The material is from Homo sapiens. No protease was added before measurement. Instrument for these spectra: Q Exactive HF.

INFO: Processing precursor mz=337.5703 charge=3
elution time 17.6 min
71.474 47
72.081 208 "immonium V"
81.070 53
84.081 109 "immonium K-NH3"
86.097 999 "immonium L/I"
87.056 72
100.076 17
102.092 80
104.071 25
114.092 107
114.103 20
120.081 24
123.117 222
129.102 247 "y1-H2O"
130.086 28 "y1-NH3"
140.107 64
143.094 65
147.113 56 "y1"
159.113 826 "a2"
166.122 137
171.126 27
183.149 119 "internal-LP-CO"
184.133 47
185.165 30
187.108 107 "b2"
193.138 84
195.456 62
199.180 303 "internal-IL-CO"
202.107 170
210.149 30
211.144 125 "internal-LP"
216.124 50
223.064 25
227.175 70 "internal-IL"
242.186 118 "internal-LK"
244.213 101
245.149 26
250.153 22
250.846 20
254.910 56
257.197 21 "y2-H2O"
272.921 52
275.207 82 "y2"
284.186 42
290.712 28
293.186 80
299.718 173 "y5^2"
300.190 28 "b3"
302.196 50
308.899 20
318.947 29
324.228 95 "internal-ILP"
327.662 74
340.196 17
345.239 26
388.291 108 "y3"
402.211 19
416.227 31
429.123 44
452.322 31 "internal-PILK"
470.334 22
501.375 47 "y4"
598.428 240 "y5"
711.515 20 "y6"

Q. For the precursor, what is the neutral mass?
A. 1009.689 Da, the result of (m/z minus 1.00728) times 3.

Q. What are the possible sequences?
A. SVILPILKK 99%

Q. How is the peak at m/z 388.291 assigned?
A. m/z 388.291 corresponds to y3, i.e. the last 3 residues (LKK), charge 1+.